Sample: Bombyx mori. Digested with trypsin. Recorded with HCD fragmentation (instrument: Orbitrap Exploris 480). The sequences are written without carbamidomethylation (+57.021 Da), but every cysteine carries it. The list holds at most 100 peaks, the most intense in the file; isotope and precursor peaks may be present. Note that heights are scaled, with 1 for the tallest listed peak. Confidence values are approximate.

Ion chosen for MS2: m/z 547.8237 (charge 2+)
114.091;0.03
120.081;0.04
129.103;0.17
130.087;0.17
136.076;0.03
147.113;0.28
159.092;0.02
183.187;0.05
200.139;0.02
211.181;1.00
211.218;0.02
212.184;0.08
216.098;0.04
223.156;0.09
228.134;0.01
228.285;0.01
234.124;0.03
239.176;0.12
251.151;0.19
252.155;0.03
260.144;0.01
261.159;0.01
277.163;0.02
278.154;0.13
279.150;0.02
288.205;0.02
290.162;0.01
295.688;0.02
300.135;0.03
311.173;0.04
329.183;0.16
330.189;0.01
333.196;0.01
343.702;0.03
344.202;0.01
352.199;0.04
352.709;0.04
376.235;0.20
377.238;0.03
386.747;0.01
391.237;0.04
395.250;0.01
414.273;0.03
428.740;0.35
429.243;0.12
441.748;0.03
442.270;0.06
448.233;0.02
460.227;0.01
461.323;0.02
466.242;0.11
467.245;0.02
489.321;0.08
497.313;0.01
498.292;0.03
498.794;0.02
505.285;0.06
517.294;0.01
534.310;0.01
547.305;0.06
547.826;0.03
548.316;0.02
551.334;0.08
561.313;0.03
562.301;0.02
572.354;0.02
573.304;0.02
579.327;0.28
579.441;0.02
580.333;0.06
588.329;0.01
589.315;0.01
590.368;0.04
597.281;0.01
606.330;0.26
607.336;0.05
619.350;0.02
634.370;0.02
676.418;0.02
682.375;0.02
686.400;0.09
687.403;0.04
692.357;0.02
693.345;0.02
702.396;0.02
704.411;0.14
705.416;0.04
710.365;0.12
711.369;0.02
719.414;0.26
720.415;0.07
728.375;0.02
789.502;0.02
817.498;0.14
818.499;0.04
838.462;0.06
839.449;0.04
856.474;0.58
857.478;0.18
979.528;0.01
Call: [Delta:H(2)C(2)]-VIHLTNLMK - highly likely, 85%
Calculated monoisotopic mass: 1093.6318 Da
Share of listed intensity explained: 80%
Order not fixed by the main ion series: V1-I2
Ions assigned: 147.113 y1 +K, 278.154 y2 +M, 391.237 y3 +L, 505.285 y4 +N, 606.330 y5 +T, 719.414 y6 +L, 856.474 y7 +H, 428.740 y7 2+, 239.176 b2 +[Delta:H(2)C(2)]-VI, 376.235 b3 +H, 489.321 b4 +L, 590.368 b5 +T, 295.688 b5 2+, 704.411 b6 +N, 352.709 b6 2+, 817.498 b7 +L, 129.103 y1-H2O, 130.087 y1-NH3, 260.144 y2-H2O, 838.462 y7-H2O, 839.449 y7-NH3, 572.354 b5-H2O, 686.400 b6-H2O, 343.702 b6-H2O 2+, 211.181 a2, 461.323 a4, 676.418 a6, 789.502 a7, 547.826 parent 2+, 200.139 int NL-CO, 216.098 int TN, 223.156 int IH-CO, 228.134 int NL, 251.151 int IH, 311.173 int LTN-H2O, 329.183 int LTN, 352.199 int HLT, 442.270 int LTNL, 460.227 int TNLM, 466.242 int HLTN, 212.184 a2 M+1, 252.155 int IH M+1, 330.189 int LTN M+1, 344.202 b6-H2O 2+ M+1, 377.238 b3 M+1, 429.243 y7 2+ M+1, 467.245 int HLTN M+1, 607.336 y5 M+1, 687.403 b6-H2O M+1, 705.416 b6 M+1, 720.415 y6 M+1, 818.499 b7 M+1, 857.478 y7 M+1